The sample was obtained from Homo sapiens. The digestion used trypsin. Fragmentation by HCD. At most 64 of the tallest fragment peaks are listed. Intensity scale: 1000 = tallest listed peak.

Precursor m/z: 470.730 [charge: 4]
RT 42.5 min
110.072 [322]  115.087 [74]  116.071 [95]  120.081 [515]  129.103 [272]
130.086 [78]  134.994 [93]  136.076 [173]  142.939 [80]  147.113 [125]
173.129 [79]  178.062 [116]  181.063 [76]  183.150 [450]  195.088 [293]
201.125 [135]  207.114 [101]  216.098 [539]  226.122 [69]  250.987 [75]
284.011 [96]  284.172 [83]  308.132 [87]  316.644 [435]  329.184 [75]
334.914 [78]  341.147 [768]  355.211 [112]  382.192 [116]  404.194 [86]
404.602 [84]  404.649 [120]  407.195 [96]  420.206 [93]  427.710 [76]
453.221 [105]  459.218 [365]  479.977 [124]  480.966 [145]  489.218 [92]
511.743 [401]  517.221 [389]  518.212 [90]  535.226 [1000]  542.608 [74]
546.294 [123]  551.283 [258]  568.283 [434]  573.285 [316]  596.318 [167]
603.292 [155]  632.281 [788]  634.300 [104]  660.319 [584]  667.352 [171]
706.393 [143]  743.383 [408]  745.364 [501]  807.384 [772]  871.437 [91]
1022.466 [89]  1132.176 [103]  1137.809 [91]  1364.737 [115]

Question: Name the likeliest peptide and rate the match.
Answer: GHPQDPLLSQFSAM(ox)AHK
Confidence: 0.90

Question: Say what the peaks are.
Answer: [(110.072, "immonium H"), (120.081, "immonium F"), (129.103, "y1-H2O"), (130.086, "y1-NH3"), (147.113, "y1"), (173.129, "internal LS-CO"), (195.088, "b2"), (201.125, "internal LS"), (216.098, "internal SQ"), (284.172, "y2"), (308.132, "b6-NH3++"), (316.644, "b6++"), (329.184, "internal LSQ"), (341.147, "internal PQD"), (355.211, "y3"), (404.194, "y7++"), (420.206, "b4"), (459.218, "y8-H2O++"), (511.743, "y9++"), (517.221, "b5-H2O"), (535.226, "b5"), (551.283, "internal PQDPL"), (568.283, "y10++"), (573.285, "y5"), (596.318, "y6-CH4SO"), (632.281, "b6"), (660.319, "y6"), (743.383, "y7-CH4SO"), (745.364, "b7"), (807.384, "y7"), (1022.466, "y9")]

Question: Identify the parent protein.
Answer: Gem-associated protein 4 (GEMIN4, P57678), residues 172 to 188.

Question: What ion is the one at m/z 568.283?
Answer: The ion observed at m/z 568.283 is y10++. It represents the last 10 residues (LSQFSAMAHK), charge 2+.

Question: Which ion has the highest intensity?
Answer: m/z 535.226 is identified as b5, representing the first 5 residues (GHPQD), charge 1+.